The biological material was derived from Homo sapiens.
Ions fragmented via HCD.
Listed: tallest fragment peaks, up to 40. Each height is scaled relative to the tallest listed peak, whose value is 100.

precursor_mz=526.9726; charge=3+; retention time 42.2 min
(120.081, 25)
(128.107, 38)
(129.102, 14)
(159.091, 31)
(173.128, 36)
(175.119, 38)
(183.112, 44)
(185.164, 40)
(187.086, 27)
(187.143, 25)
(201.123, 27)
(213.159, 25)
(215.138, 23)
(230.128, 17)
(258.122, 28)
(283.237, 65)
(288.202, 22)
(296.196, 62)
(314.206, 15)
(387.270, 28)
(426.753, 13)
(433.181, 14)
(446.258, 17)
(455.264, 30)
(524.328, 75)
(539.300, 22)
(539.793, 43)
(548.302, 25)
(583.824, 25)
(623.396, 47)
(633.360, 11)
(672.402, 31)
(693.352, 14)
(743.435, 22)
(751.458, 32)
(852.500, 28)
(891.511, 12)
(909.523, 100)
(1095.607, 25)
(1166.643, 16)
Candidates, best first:
1. VTLVAWGTQVHVIR	0.99
Modified residues: none; Chemical formula: C73H119N21O18; Calculated mass: 1577.9042 Da; Precursor error: -5.2 ppm; Intensity explained: 80%; Cleavages seen: 12 of 13; Source protein: 2-oxoisovalerate dehydrogenase subunit beta, mitochondrial (BCKDHB, P21953); Location: 272-285; Protein's organism: Homo sapiens; Residues whose order the peaks leave open: V1-T2
Interpreted peaks:
(120.081, 25) "?"
(128.107, 38) "?"
(129.102, 14) "?"
(159.091, 31) "Imm-W"
(173.128, 36) "a_2+"
(175.119, 38) "y_1+"
(183.112, 44) "b_2-H2O+"
(185.164, 40) "internal LV-CO"
(187.086, 27) "?"
(187.143, 25) "internal TL-CO"
(201.123, 27) "b_2+"
(213.159, 25) "internal LV"
(215.138, 23) "internal TL"
(230.128, 17) "internal AW-CO"
(258.122, 28) "internal AW"
(283.237, 65) "?"
(288.202, 22) "y_2+"
(296.196, 62) "b_3-H2O+"
(314.206, 15) "b_3+"
(387.270, 28) "y_3+"
(426.753, 13) "y_7++"
(433.181, 14) "?"
(446.258, 17) "y_8-H2O++"
(455.264, 30) "y_8++"
(524.328, 75) "y_4+"
(539.300, 22) "y_9-H2O++"
(539.793, 43) "y_9-NH3++"
(548.302, 25) "y_9++"
(583.824, 25) "y_10++"
(623.396, 47) "y_5+"
(633.360, 11) "y_11++"
(672.402, 31) "?"
(693.352, 14) "?"
(743.435, 22) "?"
(751.458, 32) "y_6+"
(852.500, 28) "y_7+"
(891.511, 12) "y_8-H2O+"
(909.523, 100) "y_8+"
(1095.607, 25) "y_9+"
(1166.643, 16) "y_10+"